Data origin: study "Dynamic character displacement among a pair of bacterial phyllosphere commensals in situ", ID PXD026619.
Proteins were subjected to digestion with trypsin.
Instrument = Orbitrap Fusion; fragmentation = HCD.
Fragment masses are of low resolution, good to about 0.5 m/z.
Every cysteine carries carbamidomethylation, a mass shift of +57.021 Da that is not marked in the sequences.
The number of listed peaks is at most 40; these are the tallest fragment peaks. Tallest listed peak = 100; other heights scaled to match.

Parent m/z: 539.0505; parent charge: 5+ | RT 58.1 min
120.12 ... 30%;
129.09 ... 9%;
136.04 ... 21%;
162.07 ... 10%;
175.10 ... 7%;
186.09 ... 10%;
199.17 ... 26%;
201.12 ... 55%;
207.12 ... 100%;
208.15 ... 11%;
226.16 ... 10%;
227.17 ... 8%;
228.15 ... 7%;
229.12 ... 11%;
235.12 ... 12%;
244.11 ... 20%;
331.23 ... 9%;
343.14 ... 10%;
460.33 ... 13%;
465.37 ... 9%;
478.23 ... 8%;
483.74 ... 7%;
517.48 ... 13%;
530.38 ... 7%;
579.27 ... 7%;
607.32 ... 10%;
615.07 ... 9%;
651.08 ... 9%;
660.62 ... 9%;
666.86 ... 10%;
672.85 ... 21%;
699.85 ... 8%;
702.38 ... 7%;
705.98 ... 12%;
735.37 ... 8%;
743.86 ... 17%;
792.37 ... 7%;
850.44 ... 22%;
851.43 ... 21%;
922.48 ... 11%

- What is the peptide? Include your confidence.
  SFDLNVSGRYDHYSQGYSHFSPK [high]

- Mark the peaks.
  - y2, 244.11
- y3, 331.23
- y4, 478.23
- y6, 702.38
- y8, 922.48
- y11++, 651.08
- y17+++, 672.85
- y18+++, 705.98
- y19+++, 743.86
- b2, 235.12
- y1-H2O, 129.09
- y2-H2O, 226.16
- y4-H2O, 460.33
- a2, 207.12
- a7, 735.37
- a8, 792.37
- F immonium, 120.12
- Y immonium, 136.04